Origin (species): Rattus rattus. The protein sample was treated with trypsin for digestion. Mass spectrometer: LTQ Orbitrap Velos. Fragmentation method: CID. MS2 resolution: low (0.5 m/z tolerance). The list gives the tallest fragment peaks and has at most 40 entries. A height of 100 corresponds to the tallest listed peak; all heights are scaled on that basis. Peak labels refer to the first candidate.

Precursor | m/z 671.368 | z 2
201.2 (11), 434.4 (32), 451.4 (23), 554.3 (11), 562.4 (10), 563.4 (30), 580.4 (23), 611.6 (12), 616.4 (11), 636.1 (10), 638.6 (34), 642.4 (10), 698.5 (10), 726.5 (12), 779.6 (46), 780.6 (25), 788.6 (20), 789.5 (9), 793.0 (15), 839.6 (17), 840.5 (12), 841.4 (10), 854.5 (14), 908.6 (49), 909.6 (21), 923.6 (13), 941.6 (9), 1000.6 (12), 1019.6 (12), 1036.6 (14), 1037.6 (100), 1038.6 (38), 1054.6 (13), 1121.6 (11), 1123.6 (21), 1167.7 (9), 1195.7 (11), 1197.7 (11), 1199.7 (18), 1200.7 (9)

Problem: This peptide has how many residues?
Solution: 8 residues.

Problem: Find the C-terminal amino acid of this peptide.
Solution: R, that is, arginine.

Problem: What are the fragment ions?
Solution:
- 1037.6: b6-NH3
- 908.6: y7
- 779.6: y6
- 1038.6: b6-NH3 iso1
- 434.4: b1
- 563.4: b2
- 780.6: y6 iso1
- 909.6: y7 iso1
- 1036.6: b6-H2O
- 854.5: b4
- 1054.6: b6
- 923.6: b5-H2O
- 726.5: b3
- 616.4: y5
- 698.5: a3
- 1167.7: b7
- 941.6: b5

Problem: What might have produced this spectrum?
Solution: (itraq8)-EEYQSLIR, very strong

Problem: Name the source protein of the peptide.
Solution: Ubiquitin-fold modifier-conjugating enzyme 1 (Ufc1, Q6BBI8, Rattus norvegicus), residues 34 to 41; it is shared, with other genes numbering 1.